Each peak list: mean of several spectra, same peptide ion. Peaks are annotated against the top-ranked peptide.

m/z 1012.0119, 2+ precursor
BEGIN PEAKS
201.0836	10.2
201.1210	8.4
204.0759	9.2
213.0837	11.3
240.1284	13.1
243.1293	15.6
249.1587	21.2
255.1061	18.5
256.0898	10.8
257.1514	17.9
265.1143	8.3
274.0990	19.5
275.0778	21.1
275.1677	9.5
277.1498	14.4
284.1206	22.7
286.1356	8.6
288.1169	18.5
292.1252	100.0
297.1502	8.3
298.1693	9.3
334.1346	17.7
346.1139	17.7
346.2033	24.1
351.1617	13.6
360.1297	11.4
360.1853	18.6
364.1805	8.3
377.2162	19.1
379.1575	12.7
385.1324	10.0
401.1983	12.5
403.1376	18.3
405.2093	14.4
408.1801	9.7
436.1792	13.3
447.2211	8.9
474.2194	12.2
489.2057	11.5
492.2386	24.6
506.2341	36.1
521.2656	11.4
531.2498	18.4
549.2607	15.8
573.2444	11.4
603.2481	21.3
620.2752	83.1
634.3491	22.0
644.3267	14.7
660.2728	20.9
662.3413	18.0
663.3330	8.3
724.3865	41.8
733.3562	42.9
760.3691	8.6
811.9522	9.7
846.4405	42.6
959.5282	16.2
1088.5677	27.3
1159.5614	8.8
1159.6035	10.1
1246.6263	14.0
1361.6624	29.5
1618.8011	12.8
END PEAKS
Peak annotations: 201.0836 = internal AE | 201.1210 = internal LS | 243.1293 = internal EI | 249.1587 = internal YL-28 | 256.0898 = internal DSA-18 | 274.0990 = internal DSA | 275.0778 = internal NC[Carbamidomethyl] | 275.1677 = y2 | 277.1498 = internal YL | 286.1356 = internal GID | 288.1169 = internal SAE | 292.1252 = b3 | 346.1139 = internal NC[Carbamidomethyl]A | 346.2033 = y3 | 360.1297 = internal C[Carbamidomethyl]AQ | 364.1805 = internal YLS | 377.2162 = a4 | 401.1983 = internal SAEI | 403.1376 = internal DSAE | 405.2093 = b4 | 489.2057 = y4-17 | 492.2386 = b5 | 506.2341 = y4 | 521.2656 = a6 | 531.2498 = b6-18 | 549.2607 = b6 | 603.2481 = y5-17 | 620.2752 = y5 | 634.3491 = a7 | 644.3267 = b7-18 | 662.3413 = b7 | 733.3562 = y6 | 846.4405 = y7 | 959.5282 = y8 | 1088.5677 = y9 | 1159.5614 = b12-18 | 1159.6035 = y10 | 1246.6263 = y11 | 1361.6624 = y12 | 1618.8011 = y15
Proposed peptides:
1. GAYLSGIDSAEILINC[Carbamidomethyl]AQK: 99%
Chemical formula: C87H143N23O30S | Bonds covered: 15 of 18 | Taxon: Zea mays

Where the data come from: The sample was obtained from Zea mays. Note that fragmentation was by CID.